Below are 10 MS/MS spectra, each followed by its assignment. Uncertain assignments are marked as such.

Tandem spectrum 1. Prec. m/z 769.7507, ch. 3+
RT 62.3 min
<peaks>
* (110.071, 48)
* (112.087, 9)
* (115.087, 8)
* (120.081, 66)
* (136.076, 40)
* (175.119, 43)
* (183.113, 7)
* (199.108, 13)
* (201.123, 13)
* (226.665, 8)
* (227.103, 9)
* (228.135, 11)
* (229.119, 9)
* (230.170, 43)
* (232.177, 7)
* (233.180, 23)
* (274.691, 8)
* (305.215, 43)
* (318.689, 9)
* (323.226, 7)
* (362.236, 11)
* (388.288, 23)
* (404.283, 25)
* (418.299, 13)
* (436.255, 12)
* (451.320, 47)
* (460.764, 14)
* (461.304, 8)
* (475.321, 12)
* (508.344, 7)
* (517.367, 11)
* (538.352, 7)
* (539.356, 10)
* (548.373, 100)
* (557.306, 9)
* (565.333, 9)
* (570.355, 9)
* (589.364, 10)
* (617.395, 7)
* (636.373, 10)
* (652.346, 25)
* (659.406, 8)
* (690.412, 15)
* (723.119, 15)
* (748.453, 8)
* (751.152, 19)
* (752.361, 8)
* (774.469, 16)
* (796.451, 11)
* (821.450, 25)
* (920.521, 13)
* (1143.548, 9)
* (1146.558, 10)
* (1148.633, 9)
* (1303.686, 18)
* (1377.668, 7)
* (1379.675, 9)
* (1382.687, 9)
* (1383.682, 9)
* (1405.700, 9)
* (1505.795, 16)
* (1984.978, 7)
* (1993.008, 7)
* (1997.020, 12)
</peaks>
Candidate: (+304.21)-GINTLVTYDMVPEPK(+304.21) with a sodium ion in place of a proton (+21.982 Da) (unlocalised) (0.90)
Neutral mass: 2306.230 Da
Matched peaks: imm Y 136.076, y2^2+ 274.691, whole tag 305.215, b1 362.236, y1 451.320, b2 475.321, y2 548.373, b3 589.364, y3-H2O 659.406, b4 690.412, y4 774.469, b9 1303.686, y9 1405.700

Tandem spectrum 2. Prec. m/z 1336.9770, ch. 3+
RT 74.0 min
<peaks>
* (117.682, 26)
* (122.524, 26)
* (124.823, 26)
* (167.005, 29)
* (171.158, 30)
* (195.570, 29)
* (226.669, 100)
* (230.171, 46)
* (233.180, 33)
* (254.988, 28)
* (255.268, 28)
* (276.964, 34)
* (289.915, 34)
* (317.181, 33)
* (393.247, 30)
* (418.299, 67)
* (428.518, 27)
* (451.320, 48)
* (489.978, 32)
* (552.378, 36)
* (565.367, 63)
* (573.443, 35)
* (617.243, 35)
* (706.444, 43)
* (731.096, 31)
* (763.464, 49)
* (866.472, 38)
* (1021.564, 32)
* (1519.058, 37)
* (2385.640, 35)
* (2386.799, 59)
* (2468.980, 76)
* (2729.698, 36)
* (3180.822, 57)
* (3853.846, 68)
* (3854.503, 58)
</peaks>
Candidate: (+304.21)-LFPNSLDQTDMHGDSEYNIMFGPDICGPGTK(+304.21) with an M+1 precursor (0.50)
Neutral mass: 4007.909 Da (M+1 peak)
Matched peaks: b1 418.299, y1 451.320, b2 565.367, y4 706.444, y5 763.464, y6 866.472

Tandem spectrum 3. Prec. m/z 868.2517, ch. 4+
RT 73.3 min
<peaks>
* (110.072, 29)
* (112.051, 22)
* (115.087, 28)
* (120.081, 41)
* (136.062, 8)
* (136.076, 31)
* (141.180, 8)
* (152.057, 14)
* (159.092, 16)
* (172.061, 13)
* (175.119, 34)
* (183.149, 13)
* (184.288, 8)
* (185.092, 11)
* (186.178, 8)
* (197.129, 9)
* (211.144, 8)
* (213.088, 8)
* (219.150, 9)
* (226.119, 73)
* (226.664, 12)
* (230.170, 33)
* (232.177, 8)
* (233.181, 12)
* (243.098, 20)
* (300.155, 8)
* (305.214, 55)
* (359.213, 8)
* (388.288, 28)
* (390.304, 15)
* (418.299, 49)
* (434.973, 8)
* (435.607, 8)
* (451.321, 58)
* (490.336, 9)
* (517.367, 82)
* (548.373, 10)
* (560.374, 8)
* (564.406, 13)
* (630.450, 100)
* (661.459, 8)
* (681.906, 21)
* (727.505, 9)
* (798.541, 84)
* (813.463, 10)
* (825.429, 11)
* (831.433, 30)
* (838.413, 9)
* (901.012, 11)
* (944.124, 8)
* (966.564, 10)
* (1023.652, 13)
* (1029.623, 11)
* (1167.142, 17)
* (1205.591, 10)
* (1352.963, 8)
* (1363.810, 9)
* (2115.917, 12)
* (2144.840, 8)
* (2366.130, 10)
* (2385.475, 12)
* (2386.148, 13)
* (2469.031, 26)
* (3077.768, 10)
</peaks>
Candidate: (+304.21)-LVLPAPQISDAELQEVVK(+304.21)VGQASEIAR with an M+1 precursor (0.85)
Chemical formula: C142[13C]14H264N36[15N]4O47
Monoisotopic mass: 3467.9849 Da
Neutral mass: 3468.978 Da (M+1 peak)
Residues whose order the peaks leave open: P6-Q7, S9-V17, K18-V19, G20-A26
Matched peaks: y1 175.119, whole tag 305.214, a1 390.304, b1 418.299, b2 517.367, b3 630.450, y10^2+ 681.906, b4 727.505, b5 798.541, y8 831.433, y14-NH3^2+ 901.012, b7 1023.652, y19^2+ 1167.142

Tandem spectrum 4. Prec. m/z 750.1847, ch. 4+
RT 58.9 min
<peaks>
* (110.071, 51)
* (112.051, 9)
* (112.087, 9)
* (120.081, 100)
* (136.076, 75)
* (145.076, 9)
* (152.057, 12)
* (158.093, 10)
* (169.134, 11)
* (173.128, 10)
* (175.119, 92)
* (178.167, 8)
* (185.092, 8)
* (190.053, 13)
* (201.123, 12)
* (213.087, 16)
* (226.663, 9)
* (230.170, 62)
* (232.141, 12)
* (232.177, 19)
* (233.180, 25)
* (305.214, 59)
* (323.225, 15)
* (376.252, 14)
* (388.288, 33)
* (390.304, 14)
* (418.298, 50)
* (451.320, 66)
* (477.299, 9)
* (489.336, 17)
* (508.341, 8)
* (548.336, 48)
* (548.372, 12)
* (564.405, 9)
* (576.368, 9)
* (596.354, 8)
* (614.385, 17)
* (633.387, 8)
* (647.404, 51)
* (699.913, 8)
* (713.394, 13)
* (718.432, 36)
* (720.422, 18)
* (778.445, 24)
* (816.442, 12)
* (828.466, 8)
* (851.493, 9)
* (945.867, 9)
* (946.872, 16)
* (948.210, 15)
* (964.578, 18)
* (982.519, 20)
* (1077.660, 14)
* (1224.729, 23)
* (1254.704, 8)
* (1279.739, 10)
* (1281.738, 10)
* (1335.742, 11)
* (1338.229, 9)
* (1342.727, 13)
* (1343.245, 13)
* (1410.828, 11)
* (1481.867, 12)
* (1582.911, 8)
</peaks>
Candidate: (+304.21)-LASGSFDK(+304.21)TASVFLLEK(+304.21)DR with an M+1 precursor (0.99)
Chemical formula: C117[13C]21H225N27[15N]6O39
Monoisotopic mass: 2995.7164 Da
Neutral mass: 2996.710 Da (M+1 peak)
Residues whose order the peaks leave open: F6-D7, S11-V12, E16-D18
Matched peaks: imm R-NH3 112.087, imm F 120.081, y1-NH3 158.093, y1 175.119, whole tag 305.214, a1 390.304, b1 418.298, b2 489.336, a3 548.372, b3 576.368, b4 633.387, b5 720.422, b11-H2O^2+ 828.466, y4 851.493, y5 964.578, b7 982.519, y6 1077.660, y7 1224.729, y17^2+ 1254.704, y9 1410.828, y10 1481.867, y11 1582.911

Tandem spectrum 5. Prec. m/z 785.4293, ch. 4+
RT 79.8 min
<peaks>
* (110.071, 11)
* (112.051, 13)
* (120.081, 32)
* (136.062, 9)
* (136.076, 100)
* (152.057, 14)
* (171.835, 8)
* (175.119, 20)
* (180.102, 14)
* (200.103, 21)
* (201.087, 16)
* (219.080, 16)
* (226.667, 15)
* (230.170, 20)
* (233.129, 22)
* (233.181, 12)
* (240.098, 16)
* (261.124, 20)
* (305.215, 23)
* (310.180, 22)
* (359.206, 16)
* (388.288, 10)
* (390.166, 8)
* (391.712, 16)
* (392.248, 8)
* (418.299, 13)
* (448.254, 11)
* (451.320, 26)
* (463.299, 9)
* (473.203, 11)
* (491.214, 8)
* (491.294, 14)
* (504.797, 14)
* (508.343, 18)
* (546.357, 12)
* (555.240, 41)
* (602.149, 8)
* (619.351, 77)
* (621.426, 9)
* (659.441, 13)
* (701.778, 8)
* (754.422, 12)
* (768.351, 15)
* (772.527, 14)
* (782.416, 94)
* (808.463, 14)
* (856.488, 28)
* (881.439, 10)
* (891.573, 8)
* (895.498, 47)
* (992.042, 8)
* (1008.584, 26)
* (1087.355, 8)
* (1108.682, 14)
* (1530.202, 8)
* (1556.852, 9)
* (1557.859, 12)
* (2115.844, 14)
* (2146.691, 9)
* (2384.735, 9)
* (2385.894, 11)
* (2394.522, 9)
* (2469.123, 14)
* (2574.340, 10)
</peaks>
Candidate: (+304.21)-WQYLLM(+15.99)AAEPYETIAFK(+304.21)VPSR with an M+1 precursor (0.99)
Chemical formula: C135[13C]14H227N29[15N]4O38S
Monoisotopic mass: 3136.6917 Da
Neutral mass: 3137.688 Da (M+1 peak)
Residues whose order the peaks leave open: A7-E9, P10-I14, A15-V18, P19-S20
Matched peaks: imm F 120.081, imm Y 136.076, y1 175.119, internal AE 201.087, internal M(+15.99)A 219.080, internal LM(+15.99) 261.124, whole tag 305.215, y3 359.206, internal EPY 390.166, a1 463.299, internal PYET 491.214, b1 491.294, b2 619.351, a3 754.422, b3 782.416, y12^2+ 856.488, b4 895.498, y15^2+ 992.042, b5 1008.584, y7 1108.682

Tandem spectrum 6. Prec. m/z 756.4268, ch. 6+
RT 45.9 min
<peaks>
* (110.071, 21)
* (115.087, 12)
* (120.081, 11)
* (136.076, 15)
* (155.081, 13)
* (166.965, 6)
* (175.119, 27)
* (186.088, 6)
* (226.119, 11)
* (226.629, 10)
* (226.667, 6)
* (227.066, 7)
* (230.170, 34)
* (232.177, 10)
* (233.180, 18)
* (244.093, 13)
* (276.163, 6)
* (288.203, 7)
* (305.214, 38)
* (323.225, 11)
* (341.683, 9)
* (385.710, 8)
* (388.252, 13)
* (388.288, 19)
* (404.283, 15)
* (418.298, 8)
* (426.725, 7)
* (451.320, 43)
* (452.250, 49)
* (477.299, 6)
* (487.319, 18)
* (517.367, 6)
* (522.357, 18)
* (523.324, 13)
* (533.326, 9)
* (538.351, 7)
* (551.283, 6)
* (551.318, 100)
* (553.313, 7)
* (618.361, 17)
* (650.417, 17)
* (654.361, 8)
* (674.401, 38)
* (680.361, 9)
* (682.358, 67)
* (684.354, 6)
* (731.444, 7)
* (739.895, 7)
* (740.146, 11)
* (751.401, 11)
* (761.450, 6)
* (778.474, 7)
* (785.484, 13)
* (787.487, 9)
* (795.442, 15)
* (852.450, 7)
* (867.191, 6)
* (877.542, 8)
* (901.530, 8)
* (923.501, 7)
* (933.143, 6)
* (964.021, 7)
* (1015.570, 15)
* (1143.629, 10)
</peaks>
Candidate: (+304.21)-M(+15.99)VMIQDGPQNTGADK(+304.21)PLRITGDPYK(+304.21)VQQAK(+304.21) with an M+1 precursor (0.80); alternatively (+304.21)-M(+15.99)VMIQDGPQN(+0.98)TGADK(+304.21)PLRITGDPYK(+304.21)VQQAK(+304.21) (0.05)
Neutral mass: 4532.517 Da (M+1 peak)
Matched peaks under the best match: imm Y 136.076, internal GP 155.081, internal PQ 226.119, internal QD 244.093, whole tag 305.214, y1 451.320, b1 452.250, b2-CH4SO 487.319, y2 522.357, a2 523.324, b2 551.318, b3-CH4SO 618.361, y3 650.417, a3 654.361, b3 682.358, b4-CH4SO 731.444, y4-NH3 761.450, y4 778.474, y8^2+ 785.484, b4 795.442, y5 877.542, b5 923.501

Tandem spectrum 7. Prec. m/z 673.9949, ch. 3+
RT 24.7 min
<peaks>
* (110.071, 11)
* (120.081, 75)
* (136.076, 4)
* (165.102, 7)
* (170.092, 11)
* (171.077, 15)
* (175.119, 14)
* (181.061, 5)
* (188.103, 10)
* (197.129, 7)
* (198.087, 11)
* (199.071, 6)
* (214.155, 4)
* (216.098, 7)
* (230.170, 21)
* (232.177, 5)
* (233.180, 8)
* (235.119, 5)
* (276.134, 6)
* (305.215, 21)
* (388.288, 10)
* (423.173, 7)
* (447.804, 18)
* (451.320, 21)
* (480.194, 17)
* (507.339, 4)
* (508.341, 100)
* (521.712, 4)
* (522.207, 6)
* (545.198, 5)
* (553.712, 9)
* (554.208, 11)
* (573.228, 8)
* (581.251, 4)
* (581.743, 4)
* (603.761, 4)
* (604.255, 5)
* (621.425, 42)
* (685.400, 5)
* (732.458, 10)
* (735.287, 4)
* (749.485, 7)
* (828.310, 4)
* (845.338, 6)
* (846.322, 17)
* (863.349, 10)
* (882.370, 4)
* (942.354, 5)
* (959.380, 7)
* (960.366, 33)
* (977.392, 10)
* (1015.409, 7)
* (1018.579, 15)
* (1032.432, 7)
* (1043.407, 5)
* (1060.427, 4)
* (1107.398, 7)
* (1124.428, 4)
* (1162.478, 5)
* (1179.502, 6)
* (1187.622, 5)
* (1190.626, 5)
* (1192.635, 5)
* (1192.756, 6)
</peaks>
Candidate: QSSSSRDDNM(+15.99)FQIGK(+304.21) (0.99)
Chemical formula: C76[13C]7H135N23[15N]2O31S
Monoisotopic mass: 2018.9652 Da
Error: -1.2 ppm
Neutral mass: 2018.963 Da
Residues whose order the peaks leave open: Q1-S2, S3-D8
Matched peaks: imm F 120.081, a2 188.103, b2-H2O 198.087, b2-NH3 199.071, b2 216.098, internal FQ 276.134, whole tag 305.215, b8-H2O^2+ 423.173, y1 451.320, b9-H2O^2+ 480.194, y2 508.341, b10-H2O^2+ 553.712, b10-NH3^2+ 554.208, y3 621.425, y4-NH3 732.458, y4 749.485, b8-H2O 845.338, b8-NH3 846.322, b8 863.349, b9-H2O 959.380, b9-NH3 960.366, b9 977.392, b10-CH4SO 1060.427, b10-NH3 1107.398, b10 1124.428

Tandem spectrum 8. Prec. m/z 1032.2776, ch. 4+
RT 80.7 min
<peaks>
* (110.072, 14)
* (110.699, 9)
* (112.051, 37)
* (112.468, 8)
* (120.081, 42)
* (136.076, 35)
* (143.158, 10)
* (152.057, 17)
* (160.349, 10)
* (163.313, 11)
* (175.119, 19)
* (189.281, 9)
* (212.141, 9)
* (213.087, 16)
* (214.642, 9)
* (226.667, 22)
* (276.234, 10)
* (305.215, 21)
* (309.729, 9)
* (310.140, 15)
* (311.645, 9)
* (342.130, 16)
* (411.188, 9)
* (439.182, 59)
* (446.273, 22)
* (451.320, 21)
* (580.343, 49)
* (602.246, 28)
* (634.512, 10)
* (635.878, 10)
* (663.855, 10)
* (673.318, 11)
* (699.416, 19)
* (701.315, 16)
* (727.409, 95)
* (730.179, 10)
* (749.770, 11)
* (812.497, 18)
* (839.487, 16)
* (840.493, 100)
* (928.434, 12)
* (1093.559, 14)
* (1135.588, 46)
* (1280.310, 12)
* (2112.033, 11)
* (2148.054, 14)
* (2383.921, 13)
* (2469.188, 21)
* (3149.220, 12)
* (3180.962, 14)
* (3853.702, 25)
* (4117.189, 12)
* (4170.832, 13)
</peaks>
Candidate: (+304.21)-AGFFLPPDEYVVTDPEQEK(+304.21)NFGFSLQDALSR with an M+1 precursor (0.60)
Neutral mass: 4125.081 Da (M+1 peak)
Matched peaks: imm F 120.081, imm Y 136.076, y1 175.119, internal PD 213.087, whole tag 305.215, internal PPD 310.140, internal PDE 342.130, internal PPDE 439.182, y4 446.273, b3 580.343, internal PPDEY 602.246, a4 699.416, internal PPDEYV 701.315, b4 727.409, a5 812.497, b5 840.493, y10 1093.559, y17^2+ 1135.588, y19-NH3 2469.188

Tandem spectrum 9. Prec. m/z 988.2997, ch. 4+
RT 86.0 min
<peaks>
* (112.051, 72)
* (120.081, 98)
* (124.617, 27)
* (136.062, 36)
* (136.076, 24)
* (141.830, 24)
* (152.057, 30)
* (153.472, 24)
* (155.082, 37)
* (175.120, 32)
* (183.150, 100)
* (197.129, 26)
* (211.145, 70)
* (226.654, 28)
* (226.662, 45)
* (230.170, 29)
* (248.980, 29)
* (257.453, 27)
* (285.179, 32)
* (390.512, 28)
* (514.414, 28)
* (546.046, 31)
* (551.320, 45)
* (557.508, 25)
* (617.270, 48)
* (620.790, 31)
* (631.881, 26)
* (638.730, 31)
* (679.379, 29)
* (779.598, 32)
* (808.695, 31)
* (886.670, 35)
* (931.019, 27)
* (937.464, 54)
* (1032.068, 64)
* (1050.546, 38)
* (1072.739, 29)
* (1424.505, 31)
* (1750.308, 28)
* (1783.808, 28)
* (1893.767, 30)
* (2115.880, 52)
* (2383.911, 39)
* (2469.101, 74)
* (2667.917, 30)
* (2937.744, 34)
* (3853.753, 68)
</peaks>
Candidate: (+304.21)-VM(+15.99)QEEIFGPILPIVPVK(+304.21)N(+0.98)VDEAINFINER with an M+1 precursor (0.25); alternatively (+304.21)-VM(+15.99)QEEIFGPILPIVPVK(+304.21)NVDEAIN(+0.98)FINER with an M+1 precursor (0.20); alternatively (+304.21)-VM(+15.99)QEEIFGPILPIVPVK(+304.21)NVDEAINFIN(+0.98)ER with an M+1 precursor (0.10); alternatively (+304.21)-VM(+15.99)QEEIFGPILPIVPVK(+304.21)NVDEAINFINER with an M+2 precursor (0.05)
Neutral mass: 3949.170 Da (M+1 peak)
Matched peaks under the best match: imm F 120.081, y1 175.120, b2 551.320, b3 679.379, b5 937.464, y15^2+ 1032.068, b6 1050.546

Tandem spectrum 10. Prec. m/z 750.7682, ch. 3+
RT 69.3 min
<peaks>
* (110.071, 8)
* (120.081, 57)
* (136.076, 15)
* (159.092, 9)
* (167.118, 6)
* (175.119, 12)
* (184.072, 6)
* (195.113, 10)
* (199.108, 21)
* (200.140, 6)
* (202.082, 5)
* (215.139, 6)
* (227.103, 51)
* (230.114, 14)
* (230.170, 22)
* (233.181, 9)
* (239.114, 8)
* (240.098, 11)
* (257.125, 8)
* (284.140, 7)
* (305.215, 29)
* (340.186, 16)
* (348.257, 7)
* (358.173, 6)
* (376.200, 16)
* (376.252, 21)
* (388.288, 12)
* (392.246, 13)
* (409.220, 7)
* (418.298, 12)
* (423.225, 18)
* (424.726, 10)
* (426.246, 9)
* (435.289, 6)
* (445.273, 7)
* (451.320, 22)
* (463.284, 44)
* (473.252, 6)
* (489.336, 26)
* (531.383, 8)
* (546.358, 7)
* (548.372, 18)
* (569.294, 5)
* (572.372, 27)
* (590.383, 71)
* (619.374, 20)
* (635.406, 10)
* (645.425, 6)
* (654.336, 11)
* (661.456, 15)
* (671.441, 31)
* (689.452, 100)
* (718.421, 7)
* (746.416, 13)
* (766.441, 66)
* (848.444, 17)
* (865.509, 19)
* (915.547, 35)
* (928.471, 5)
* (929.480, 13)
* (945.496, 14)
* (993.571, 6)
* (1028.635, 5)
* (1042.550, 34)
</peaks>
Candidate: (+304.21)-ALTVPELTQQVFD(-18.01)AK(+304.21) (0.90)
Chemical formula: C91[13C]14H170N20[15N]4O29
Monoisotopic mass: 2249.2917 Da
Error: -3.9 ppm
Neutral mass: 2249.283 Da
Residues whose order the peaks leave open: P5-E6, T8-Q9, D13-A14
Matched peaks: imm F 120.081, internal PE-CO 199.108, internal LT 215.139, internal PE 227.103, internal TQ 230.114, internal QQ 257.125, whole tag 305.215, internal PEL 340.186, a1 348.257, internal TQQ 358.173, b1 376.252, y1 451.320, b2 489.336, internal PELTQ 569.294, b3-H2O 572.372, b3 590.383, y3 619.374, a4 661.456, b4-H2O 671.441, b4 689.452, y4 766.441, y5 865.509, b6 915.547, y6 993.571, b7 1028.635

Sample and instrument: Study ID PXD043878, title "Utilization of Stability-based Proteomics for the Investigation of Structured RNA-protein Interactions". Organism of origin: Homo sapiens. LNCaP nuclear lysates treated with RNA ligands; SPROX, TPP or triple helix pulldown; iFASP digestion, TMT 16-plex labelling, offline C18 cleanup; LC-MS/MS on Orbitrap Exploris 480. Sample conditions: strain: LNCaP; material: nuclear lysate. Proteolytic enzyme: trypsin. MS/MS on Orbitrap Exploris 480, fragmentation by HCD.